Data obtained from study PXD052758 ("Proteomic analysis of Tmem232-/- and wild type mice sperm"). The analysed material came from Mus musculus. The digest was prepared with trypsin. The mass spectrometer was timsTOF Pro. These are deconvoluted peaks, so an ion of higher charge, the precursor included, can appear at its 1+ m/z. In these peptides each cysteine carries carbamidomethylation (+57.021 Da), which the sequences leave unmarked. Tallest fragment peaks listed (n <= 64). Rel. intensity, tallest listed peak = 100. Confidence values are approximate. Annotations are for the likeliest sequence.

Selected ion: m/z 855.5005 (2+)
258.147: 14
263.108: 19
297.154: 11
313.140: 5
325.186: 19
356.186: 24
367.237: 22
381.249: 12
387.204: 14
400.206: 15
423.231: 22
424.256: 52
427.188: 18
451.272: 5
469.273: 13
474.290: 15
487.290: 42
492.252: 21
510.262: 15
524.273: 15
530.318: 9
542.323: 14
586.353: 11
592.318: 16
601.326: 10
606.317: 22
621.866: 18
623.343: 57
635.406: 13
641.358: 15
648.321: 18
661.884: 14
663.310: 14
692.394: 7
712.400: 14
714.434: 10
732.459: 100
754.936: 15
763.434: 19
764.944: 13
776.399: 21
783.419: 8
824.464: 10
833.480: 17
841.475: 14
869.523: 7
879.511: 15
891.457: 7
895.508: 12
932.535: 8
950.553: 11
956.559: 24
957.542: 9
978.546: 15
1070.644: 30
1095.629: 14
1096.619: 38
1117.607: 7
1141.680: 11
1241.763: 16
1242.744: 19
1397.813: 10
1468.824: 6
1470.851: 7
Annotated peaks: 635.406 = y5; 732.459 = y6; 869.523 = y7; 956.559 = y8; 1397.813 = y13; 1468.824 = y14; 763.434 = y15^2+; 469.273 = b6; 641.358 = b8; 841.475 = b10; 978.546 = b11; 661.884 = y12-H2O^2+; 754.936 = y15-NH3^2+; 451.272 = b6-H2O; 623.343 = b8-H2O; 487.290 = int. PLLY; 586.353 = int. PLLYV
Assignment: ALGAGVTALSHPLLYVK (secure)
PTMs: none
Formula: C80H132N20O21
Calculated monoisotopic mass: 1708.9876 Da
Mass error: -0.7 ppm
Share of listed intensity explained: 34%
Bond coverage: 9 of 16
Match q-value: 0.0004
Protein: Mitochondrial carrier homolog 1 (Mtch1, Q791T5)
Position in protein: 87-103
Taxon: Mus musculus
Measured neutral mass: 1708.986 Da
Cleavage: one end was not made by the enzyme
Order not shown by the fragments: A1-L2, G5-V6, T7-A8, L13-K17